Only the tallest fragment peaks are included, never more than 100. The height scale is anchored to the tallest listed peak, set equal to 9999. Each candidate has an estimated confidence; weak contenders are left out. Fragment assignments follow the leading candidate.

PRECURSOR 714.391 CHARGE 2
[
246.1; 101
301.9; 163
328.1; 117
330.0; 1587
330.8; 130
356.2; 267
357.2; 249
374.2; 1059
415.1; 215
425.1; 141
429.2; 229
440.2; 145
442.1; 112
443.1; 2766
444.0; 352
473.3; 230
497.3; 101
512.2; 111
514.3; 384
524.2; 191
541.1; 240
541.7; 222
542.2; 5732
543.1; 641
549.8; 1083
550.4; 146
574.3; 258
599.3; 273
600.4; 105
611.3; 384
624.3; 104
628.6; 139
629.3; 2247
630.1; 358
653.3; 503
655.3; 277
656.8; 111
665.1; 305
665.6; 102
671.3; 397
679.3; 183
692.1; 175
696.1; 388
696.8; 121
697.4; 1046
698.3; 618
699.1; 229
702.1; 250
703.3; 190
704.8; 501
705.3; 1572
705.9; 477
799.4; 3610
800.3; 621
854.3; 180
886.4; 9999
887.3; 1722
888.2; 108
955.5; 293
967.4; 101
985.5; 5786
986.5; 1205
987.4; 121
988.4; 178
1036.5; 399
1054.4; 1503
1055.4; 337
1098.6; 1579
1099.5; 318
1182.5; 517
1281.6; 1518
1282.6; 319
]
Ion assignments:
- 356.2: b3-H2O+
- 374.2: b3+
- 443.1: y4+ or a4+
- 514.3: a5+
- 542.2: b5+
- 543.1: b5+ M+1
- 611.3: y6+
- 653.3: b6-NH3+
- 705.3: parent-H2O++
- 799.4: b7-H2O+
- 886.4: y8+
- 887.3: y8+ M+1
- 985.5: b9+
- 986.5: b9+ M+1
- 1054.4: y10+
- 1055.4: y10+ M+1
- 1281.6: b12+
- 1282.6: b12+ M+1
Putative IDs:
1. M[Oxidation]PEPAKFAPAPKK - tentative, 55%
2. something unlisted - tentative, 45%
Neutral mass: 1426.767 Da

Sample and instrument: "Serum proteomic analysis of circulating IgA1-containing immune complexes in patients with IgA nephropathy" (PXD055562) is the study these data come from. organism=Homo sapiens. Sample details: material: blood serum; extract: polymeric IgA1 fraction. Digestion enzyme: trypsin. The peptides were measured on LTQ Orbitrap Velos. Fragment tolerance: 0.5 m/z.